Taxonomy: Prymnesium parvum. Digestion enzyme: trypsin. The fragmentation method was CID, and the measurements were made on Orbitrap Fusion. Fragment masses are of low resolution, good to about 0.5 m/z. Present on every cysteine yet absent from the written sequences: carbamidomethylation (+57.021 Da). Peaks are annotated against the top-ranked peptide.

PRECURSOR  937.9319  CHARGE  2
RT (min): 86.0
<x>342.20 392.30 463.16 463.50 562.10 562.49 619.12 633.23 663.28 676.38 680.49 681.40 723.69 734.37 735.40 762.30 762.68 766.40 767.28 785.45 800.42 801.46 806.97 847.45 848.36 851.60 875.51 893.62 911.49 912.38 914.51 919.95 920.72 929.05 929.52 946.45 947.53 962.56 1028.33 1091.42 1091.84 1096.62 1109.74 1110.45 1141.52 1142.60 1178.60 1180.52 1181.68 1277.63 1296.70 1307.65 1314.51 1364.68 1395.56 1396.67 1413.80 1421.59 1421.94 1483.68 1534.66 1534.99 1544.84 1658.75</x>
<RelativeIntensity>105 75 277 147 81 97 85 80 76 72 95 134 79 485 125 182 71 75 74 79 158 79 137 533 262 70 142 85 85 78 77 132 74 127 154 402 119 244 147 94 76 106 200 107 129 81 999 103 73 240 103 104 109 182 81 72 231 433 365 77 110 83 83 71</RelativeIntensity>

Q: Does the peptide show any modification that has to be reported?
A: None to report.

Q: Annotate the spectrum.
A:
619.12  y5
734.37  y6
847.45  y7
946.45  y8
1109.74  y9
1180.52  y10
1483.68  y13
806.97  y14²⁺
392.30  b3
766.40  b7
1028.33  b9
1141.52  b10
1277.63  y11-H2O
562.10  b5-H2O
911.49  b8-H2O
929.05  prec-H2O²⁺
735.40  y6 M+1
848.36  y7 M+1
947.53  y8 M+1
1142.60  b10 M+1
1181.68  y10 M+1

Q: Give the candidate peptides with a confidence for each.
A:
1. YVESTDAYVIDTDDLR	0.99

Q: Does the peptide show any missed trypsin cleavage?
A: The peptide contains none.

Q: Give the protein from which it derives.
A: Uncharacterized protein (AB1Y20_004063, A0AB34J733), residues 354 to 369.

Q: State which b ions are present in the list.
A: b3, b7, b9 and b10.